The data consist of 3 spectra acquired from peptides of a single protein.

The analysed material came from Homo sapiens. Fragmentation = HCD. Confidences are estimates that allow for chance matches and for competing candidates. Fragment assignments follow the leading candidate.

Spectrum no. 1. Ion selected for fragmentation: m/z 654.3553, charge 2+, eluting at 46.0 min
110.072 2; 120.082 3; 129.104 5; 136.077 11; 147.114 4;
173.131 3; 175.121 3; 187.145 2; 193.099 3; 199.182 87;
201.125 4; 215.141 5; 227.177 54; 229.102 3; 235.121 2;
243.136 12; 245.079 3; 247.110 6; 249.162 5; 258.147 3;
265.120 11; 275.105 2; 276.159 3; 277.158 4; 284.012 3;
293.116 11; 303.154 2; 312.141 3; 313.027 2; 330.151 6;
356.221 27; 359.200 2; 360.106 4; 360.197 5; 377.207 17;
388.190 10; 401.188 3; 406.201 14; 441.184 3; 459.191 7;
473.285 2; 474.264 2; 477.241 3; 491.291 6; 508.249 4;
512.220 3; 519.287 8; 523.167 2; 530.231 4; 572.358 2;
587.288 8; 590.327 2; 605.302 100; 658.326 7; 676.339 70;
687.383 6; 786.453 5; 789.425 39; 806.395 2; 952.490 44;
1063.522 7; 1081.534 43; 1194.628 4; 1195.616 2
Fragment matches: {"147.114": "y1", "276.159": "y2", "377.207": "y3", "508.249": "y4", "605.302": "y5", "303.154": "y5++", "676.339": "y6", "789.425": "y7", "952.490": "y8", "1081.534": "y9", "1194.628": "y10", "227.177": "b2", "356.221": "b3", "519.287": "b4", "129.104": "y1-H2O", "258.147": "y2-H2O", "359.200": "y3-H2O", "587.288": "y5-H2O", "658.326": "y6-H2O", "1063.522": "y9-H2O", "199.182": "a2", "491.291": "a4", "215.141": "internal LE-CO", "229.102": "internal PM", "243.136": "internal LE", "249.162": "internal YI-CO", "265.120": "internal EY-CO", "275.105": "internal EY-H2O", "277.158": "internal YI", "293.116": "internal EY", "312.141": "internal PMT-H2O", "330.151": "internal PMT", "388.190": "internal LEY-H2O", "401.188": "internal APMT", "406.201": "internal LEY", "477.241": "internal EYIA", "136.077": "imm Y"}
Putative peptide: LLEYIAPMTEK (99%)

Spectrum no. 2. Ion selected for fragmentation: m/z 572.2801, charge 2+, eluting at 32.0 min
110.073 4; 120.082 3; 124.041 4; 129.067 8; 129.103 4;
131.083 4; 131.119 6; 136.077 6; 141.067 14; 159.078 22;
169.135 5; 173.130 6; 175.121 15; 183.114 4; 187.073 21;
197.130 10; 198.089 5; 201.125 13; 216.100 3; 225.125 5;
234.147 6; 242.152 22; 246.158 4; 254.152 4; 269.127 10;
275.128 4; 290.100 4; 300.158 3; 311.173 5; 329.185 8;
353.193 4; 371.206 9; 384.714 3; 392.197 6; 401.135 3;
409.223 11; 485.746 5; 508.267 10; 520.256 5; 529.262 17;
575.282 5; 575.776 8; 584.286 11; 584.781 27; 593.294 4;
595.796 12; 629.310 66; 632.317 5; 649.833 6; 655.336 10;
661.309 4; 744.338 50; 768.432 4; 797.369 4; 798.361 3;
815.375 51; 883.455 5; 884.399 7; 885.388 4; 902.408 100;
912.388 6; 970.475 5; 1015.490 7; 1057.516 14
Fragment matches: {"175.121": "y1", "246.158": "y2", "409.223": "y3", "629.310": "y5", "744.338": "y6", "815.375": "y7", "902.408": "y8", "1015.490": "y9", "129.067": "b2", "242.152": "b3", "329.185": "b4", "392.197": "y3-NH3", "797.369": "y7-H2O", "884.399": "y8-H2O", "885.388": "y8-NH3", "311.173": "b4-H2O", "131.083": "internal SA-CO", "141.067": "internal SA-H2O", "159.078": "internal SA", "173.130": "internal LS-CO", "183.114": "internal LS-H2O", "187.073": "internal AD", "201.125": "internal LS", "136.077": "imm Y"}
Putative peptide: GALSADGYYAR (99%)

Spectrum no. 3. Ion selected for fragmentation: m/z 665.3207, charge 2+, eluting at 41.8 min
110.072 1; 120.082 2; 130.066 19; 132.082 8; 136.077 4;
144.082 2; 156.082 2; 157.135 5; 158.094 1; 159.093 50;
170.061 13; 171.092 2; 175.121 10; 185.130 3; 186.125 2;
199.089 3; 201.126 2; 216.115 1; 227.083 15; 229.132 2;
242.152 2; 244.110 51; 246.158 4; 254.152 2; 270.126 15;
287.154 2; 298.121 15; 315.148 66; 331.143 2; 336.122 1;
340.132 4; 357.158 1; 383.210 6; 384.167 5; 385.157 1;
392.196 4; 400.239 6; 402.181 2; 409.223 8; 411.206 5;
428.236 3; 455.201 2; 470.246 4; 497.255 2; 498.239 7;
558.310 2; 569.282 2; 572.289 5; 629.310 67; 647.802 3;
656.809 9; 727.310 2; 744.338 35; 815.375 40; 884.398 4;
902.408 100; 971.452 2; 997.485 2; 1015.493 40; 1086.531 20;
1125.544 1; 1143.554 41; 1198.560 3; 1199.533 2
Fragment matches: {"175.121": "y1", "246.158": "y2", "409.223": "y3", "572.289": "y4", "629.310": "y5", "744.338": "y6", "815.375": "y7", "902.408": "y8", "1015.493": "y9", "1086.531": "y10", "1143.554": "y11", "244.110": "b2", "315.148": "b3", "428.236": "b4", "158.094": "y1-NH3", "229.132": "y2-NH3", "392.196": "y3-NH3", "727.310": "y6-NH3", "884.398": "y8-H2O", "997.485": "y9-H2O", "1125.544": "y11-H2O", "497.255": "b5-H2O", "216.115": "a2", "287.154": "a3", "400.239": "a4", "656.809": "precursor-NH3++", "157.135": "internal AL-CO", "185.130": "internal AL", "201.126": "internal LS", "242.152": "internal GAL", "336.122": "internal DGY", "136.077": "imm Y", "159.093": "imm W"}
Putative peptide: WGALSADGYYAR (99%)

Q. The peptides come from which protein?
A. Procollagen-lysine,2-oxoglutarate 5-dioxygenase 1 (PLOD1, Q02809).

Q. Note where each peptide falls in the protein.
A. WGALSADGYYAR (419-430), GALSADGYYAR (420-430), LLEYIAPMTEK (616-626).

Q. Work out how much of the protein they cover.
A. The covered part amounts to 23 of 727 residues (3%).